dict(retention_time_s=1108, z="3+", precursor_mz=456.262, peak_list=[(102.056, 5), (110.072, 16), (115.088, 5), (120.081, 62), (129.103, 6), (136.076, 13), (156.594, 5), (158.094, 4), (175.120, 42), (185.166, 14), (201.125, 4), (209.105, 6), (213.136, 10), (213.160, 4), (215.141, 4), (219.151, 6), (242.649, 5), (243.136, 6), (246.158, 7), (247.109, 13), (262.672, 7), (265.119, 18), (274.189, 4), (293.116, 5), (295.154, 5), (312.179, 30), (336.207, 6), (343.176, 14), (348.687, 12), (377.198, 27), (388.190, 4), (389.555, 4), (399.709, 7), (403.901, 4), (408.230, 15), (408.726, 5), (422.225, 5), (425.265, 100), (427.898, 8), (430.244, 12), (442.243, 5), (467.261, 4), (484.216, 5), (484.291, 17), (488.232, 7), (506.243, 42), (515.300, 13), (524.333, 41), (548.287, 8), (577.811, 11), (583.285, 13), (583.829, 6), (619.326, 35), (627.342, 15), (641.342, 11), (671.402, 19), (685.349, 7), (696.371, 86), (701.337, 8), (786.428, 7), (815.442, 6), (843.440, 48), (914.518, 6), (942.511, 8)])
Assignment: LVRDPDFVLHR
Match confidence: 0.99
Chemical formula: C62H99N19O16
Cleavages seen: 9 of 10
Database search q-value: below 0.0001
Source protein: ABC transporter ATP-binding protein (C3Y92_10695, A0A4P6HM28)
Measured neutral mass: 1365.764 Da
Order not fixed by the main ion series: R3-D4
Interpreted peaks: 110.07 imm(H), 120.08 imm(F), 156.59 y2^2+, 158.09 y1-NH3, 175.12 y1, 185.17 a2, 213.14 y3^2+, 213.16 b2, 242.65 b4^2+, 262.67 y4^2+, 295.15 y2-NH3, 312.18 y2, 336.21 y5^2+, 348.69 b6^2+, 422.23 b7^2+, 425.27 y3, 442.24 y7^2+, 467.26 b4-NH3, 484.22 internal RDPD, 484.29 b4, 524.33 y4, 577.81 y9^2+, 627.34 y10^2+, 671.40 y5, 696.37 b6, 786.43 y6, 815.44 a7, 843.44 b7, 914.52 a8, 942.51 b8

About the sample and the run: Sample conditions: material: cells; genotype: wild type; treatment: electron donor: ethanol; dose: 20 mM; medium: sulfate basal medium with cobalt and vitamin B12; time: mid-exponential phase. Proteins were cut into peptides with trypsin. Instrument: Orbitrap Exploris 480; fragmentation: HCD.